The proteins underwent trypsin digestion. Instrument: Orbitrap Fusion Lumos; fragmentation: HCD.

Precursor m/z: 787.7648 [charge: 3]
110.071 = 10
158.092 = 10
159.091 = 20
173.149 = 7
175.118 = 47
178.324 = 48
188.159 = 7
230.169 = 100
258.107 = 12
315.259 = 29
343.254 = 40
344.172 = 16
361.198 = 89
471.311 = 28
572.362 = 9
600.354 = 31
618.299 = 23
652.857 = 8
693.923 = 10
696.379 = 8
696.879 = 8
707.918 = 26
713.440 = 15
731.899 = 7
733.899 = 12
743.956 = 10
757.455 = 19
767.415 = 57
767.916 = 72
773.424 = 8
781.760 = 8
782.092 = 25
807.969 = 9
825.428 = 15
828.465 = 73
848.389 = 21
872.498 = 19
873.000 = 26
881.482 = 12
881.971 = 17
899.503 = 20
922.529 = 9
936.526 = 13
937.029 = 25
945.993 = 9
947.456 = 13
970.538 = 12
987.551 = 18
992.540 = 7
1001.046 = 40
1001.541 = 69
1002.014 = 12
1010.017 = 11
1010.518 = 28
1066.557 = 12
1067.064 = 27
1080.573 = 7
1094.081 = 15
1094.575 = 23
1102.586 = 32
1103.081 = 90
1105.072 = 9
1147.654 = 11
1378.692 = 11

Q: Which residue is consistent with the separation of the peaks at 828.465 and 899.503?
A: Gap: 71.038 | Match: alanine (A) | Residue mass: 71.037

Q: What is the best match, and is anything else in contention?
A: [+229.1629]-LQELDAASK[+229.1629]VTEQEWR [0.99]

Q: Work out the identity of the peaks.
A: 158.092: y1-NH3 | 159.091: imm. W | 175.118: y1 | 230.169: whole tag | 258.107: int QE | 315.259: a1 | 343.254: b1 | 344.172: y2-NH3 | 361.198: y2 | 471.311: b2 | 572.362: a3 | 600.354: b3 | 618.299: y4 | 652.857: y8²⁺ | 696.379: y9²⁺ | 696.879: y9²⁺ M+1 | 707.918: b9²⁺ | 713.440: b4 | 731.899: y10²⁺ | 757.455: b10²⁺ | 767.415: y11²⁺ | 767.916: y11²⁺ M+1 | 781.760: prec-H2O³⁺ | 782.092: prec-NH3³⁺ | 807.969: b11²⁺ | 828.465: b5 | 848.389: y6 | 872.498: b12²⁺ | 873.000: b12²⁺ M+1 | 899.503: b6 | 936.526: b13²⁺ | 937.029: b13²⁺ M+1 | 945.993: y14²⁺ | 947.456: y7 | 970.538: b7 | 992.540: b14-NH3²⁺ | 1001.046: b14²⁺ | 1001.541: b14²⁺ M+1 | 1010.017: y15²⁺ | 1094.081: b15²⁺ | 1094.575: b15²⁺ M+1

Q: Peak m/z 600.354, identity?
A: m/z: 600.354 | Ion: b3 | Description: the first 3 residues (LQE), charge 1+